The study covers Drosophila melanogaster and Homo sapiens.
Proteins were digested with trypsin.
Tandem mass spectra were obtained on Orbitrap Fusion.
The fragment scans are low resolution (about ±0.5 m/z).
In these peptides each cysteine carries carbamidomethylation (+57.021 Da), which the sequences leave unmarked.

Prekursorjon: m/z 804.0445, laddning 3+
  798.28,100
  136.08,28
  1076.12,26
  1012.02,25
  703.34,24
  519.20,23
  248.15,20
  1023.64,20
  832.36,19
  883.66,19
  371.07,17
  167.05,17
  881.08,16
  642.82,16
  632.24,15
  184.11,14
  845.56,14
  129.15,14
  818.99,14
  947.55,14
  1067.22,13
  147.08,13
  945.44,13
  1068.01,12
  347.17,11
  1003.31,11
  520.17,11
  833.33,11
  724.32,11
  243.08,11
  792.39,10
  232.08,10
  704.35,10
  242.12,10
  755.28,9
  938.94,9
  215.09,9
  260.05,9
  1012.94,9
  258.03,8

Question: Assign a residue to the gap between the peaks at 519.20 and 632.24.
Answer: That is a gap of 113.04, so it matches leucine or isoleucine (L/I) (residue mass 113.08).

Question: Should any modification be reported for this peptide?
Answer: None to report.

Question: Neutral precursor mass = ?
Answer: From (m/z − 1.00728) × 3 we get 2409.112 Da.

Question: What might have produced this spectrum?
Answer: QMQEQEQRDEYLEAIGDVTK (confidence 0.99)

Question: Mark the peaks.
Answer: 147.08 -> y1+, 248.15 -> y2+, 347.17 -> y3+, 519.20 -> y5+, 632.24 -> y6+, 703.34 -> y7+, 832.36 -> y8+, 945.44 -> y9+, 818.99 -> y14++, 883.66 -> y15++, 947.55 -> y16++, 1012.02 -> y17++, 1076.12 -> y18++, 260.05 -> b2+, 242.12 -> b2-H2O+, 243.08 -> b2-NH3+, 371.07 -> b3-NH3+, 642.82 -> b10-H2O++, 724.32 -> b11-H2O++, 232.08 -> a2+, 798.28 -> precursor-H2O+++, 136.08 -> immonium Y, 704.35 -> y7+ M+1, 833.33 -> y8+ M+1

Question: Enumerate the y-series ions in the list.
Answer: y1, y2, y3, y5, y6, y7, y8, y9, y14, y15, y16, y17 and y18.

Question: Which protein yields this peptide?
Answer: FI21110p1 (Dmel\CG15747, Q9VYE3, Drosophila melanogaster), residues 161 to 180; it is shared, with other genes numbering 1.

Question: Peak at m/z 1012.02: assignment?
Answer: The signal at m/z 1012.02 corresponds to y17++, namely the last 17 residues (EQEQRDEYLEAIGDVTK), charge 2+.

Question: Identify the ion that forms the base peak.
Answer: The ion precursor-H2O+++ gives the peak at m/z 798.28; it corresponds to the whole peptide after loss of water.